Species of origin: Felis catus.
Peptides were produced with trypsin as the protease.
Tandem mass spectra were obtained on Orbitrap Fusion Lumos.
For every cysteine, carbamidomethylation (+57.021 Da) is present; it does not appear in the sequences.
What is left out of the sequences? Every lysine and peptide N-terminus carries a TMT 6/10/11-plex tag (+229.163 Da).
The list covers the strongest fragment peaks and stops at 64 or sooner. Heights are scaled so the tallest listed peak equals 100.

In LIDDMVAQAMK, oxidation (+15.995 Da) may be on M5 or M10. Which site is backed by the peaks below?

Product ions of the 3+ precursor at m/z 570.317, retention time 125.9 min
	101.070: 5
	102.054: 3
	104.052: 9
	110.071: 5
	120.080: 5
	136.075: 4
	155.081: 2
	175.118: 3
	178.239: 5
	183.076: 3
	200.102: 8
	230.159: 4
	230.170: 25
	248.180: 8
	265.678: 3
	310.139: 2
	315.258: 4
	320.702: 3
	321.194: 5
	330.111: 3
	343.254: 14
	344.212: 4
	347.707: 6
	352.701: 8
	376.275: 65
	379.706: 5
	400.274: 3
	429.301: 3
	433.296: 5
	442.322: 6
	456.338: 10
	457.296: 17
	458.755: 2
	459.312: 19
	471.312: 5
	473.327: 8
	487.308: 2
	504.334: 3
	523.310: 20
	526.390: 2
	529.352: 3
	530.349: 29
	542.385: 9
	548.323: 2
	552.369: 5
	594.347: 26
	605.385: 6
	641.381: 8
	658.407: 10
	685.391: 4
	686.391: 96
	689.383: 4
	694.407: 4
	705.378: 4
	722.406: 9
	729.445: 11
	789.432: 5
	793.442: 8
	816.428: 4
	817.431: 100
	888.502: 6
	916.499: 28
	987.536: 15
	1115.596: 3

Compatible with y3 at 594.347, b5 at 817.431 and b6 at 916.499: M10. Not compatible: M5. Answer: M10 (LIDDMVAQAM(ox)K).

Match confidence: 99%
Peak assignments: {"Q immonium": 101.070, "M immonium": 104.052, "int AQ": 200.102, "tag ion": 230.170, "a1": 315.258, "b1": 343.254, "y1": 376.275, "b2": 456.338, "y2-CH4SO": 459.312, "y2": 523.310, "y3-CH4SO": 530.349, "y3": 594.347, "y4-CH4SO": 658.407, "b4": 686.391, "y4-NH3": 705.378, "y4": 722.406, "y5-CH4SO": 729.445, "a5": 789.432, "y5": 793.442, "b5": 817.431, "a6": 888.502, "b6": 916.499, "b7": 987.536, "b8": 1115.596}